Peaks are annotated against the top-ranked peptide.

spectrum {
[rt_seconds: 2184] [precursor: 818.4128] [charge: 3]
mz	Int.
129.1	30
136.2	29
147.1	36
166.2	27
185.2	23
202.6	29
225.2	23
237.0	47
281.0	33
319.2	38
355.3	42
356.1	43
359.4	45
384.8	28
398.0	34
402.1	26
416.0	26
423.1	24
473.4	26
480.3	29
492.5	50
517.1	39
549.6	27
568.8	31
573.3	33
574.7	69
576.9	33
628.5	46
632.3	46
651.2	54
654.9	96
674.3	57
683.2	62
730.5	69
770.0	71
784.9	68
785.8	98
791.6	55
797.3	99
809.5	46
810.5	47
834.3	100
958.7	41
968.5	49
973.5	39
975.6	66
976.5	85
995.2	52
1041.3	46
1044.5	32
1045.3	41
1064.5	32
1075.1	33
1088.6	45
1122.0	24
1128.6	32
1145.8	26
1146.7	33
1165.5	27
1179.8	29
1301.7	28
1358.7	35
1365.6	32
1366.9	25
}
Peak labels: y1 +K 147.1, y3 +GD 319.2, y6 +HAM(+15.99) 674.3, y12++ 654.9, y13 +G 1365.6, y13++ 683.2, b6 628.5, b9 +VTF 975.6, b10 +I 1088.6, b11++ +G 573.3, b16++ 834.3, b22+++ 770.0, b8-H2O 810.5, a1 or y1-H2O 129.1, b22-NH3++ or b11 1145.8
Possible identities: {"RLAAESVTFIGPDTHAIHAM(+15.99)GDK": 0.90}
Elemental formula: C106H169N31O34S
Theoretical neutral mass: 2452.2169 Da
Precursor mass error: -0.1 ppm
Cleavages seen: 8 of 22
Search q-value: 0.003
Protein's organism: Xenopus laevis
Order taken from the database: R1-S6, V7-F9, P12-A16, H18-M20, G21-D22

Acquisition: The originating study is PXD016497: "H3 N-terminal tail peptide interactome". The sample material stems from Xenopus laevis. The sample: material: egg extract; extract: biotinylated H3.3 N-terminal tail peptide pull-down, streptavidin beads. Protein digestion was performed with trypsin. The mass spectrometer used was Orbitrap Fusion, with HCD as the fragmentation method. Fragment tolerance: 0.5 m/z.